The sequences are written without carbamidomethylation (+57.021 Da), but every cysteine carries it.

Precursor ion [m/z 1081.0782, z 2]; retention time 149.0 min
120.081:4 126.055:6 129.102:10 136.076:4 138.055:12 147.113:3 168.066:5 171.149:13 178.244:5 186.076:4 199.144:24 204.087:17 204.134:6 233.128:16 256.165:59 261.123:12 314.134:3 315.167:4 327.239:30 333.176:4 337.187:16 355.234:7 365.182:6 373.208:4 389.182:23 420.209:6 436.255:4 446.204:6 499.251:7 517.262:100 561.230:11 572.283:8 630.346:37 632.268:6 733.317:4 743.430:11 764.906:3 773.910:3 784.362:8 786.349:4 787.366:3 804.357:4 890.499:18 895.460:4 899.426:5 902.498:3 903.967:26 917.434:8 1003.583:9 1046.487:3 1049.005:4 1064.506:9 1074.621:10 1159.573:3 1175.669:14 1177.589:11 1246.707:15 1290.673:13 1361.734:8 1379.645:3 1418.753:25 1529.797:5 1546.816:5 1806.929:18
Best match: VVGVPYQGN(deam)ATALFILPSEGK, 99%
Modifications: deamidation on N9 | Precursor error: -2.2 ppm | Matched intensity: 74% | Cleavages seen: 17 of 20 | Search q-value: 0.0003 | Source protein: Plasma serine protease inhibitor (SERPINA5, P05154) | Protein's organism: Homo sapiens | Residues whose order the peaks leave open: P5-Y6, Q7-G8
Fragment matches: 120.081 immonium F | 129.102 y1-H2O | 136.076 immonium Y | 147.113 y1 | 171.149 a2 | 199.144 b2 | 204.134 y2 | 233.128 int(PY-CO) | 256.165 b3 | 261.123 int(PY) | 314.134 int(PSE) | 315.167 y3-H2O | 327.239 a4 | 333.176 y3 | 355.234 b4 | 389.182 int(PYQ) | 420.209 y4 | 446.204 int(PYQG) | 499.251 y5-H2O | 517.262 y5 | 561.230 int(PYQGN(deam)) | 630.346 y6 | 632.268 int(PYQGN(deam)A) | 743.430 y7 | 764.906 y15-H2O²⁺ | 773.910 y15²⁺ | 890.499 y8 | 895.460 y17-NH3²⁺ | 903.967 y17²⁺ | 1003.583 y9 | 1074.621 y10 | 1175.669 y11 | 1246.707 y12 | 1361.734 y13 | 1529.797 y15-NH3 | 1546.816 y15 | 1806.929 y17

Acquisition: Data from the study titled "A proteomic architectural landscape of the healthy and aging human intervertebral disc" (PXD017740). Species sampled: Homo sapiens. Spatial proteomics of human lumbar intervertebral discs from a young and an aged cadaver, sampling 11 locations (outer and inner annulus fibrosus, nucleus pulposus and transition zone) across three disc levels to build a reference proteome and describe age-related changes. The digest was prepared with trypsin. Spectra from Orbitrap Fusion Lumos, fragmentation method HCD.